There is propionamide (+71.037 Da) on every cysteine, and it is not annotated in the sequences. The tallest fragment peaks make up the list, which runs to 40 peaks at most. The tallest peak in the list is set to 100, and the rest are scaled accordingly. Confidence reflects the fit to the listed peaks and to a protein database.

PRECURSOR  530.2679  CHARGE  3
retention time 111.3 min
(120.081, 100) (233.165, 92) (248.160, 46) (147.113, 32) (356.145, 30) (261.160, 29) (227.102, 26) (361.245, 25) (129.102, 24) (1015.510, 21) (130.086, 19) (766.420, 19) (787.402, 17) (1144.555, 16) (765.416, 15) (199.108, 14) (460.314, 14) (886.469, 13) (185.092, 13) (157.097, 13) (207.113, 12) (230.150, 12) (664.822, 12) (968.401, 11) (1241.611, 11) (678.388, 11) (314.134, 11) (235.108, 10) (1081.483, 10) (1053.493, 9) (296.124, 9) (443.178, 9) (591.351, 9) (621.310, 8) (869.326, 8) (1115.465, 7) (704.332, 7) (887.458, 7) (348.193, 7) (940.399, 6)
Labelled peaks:
147.113 y1 +K
248.160 y2 +T
361.245 y3 +L
460.314 y4 +V
591.351 y5 +M
678.388 y6 +S
765.416 y7 +S
1015.510 y9 +E[+21.9819]V
1144.555 y10 +E
1241.611 y11 +P
621.310 y11^2
664.822 y12^2 +S
261.160 b2 +IF
348.193 b3 +S
129.102 y1-H2O
130.086 y1-NH3
230.150 y2-H2O
233.165 a2
157.097 int(SP-CO)
185.092 int(SP)
199.108 int(PE-CO)
207.113 int(FS-CO)
227.102 int(PE)
235.108 int(FS)
296.124 int(SPE-H2O)
314.134 int(SPE)
120.081 Imm-F
Likeliest peptide: IFSPEEVSSMVLTK + a sodium ion in place of a proton (+21.982 Da) (site open) (0.90)
Taxon: Acyrthosiphon pisum
Neutral mass: 1587.782 Da

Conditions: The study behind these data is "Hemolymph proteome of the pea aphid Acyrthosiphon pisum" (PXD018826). Sample organism: Acyrthosiphon pisum. The sample: strain: LL01; material: hemolymph; extract: hemolymph supernatant, 2D gel spot, trypsin digest; fraction: 2D gel spot 7. Digestion: trypsin. Run on Q Exactive.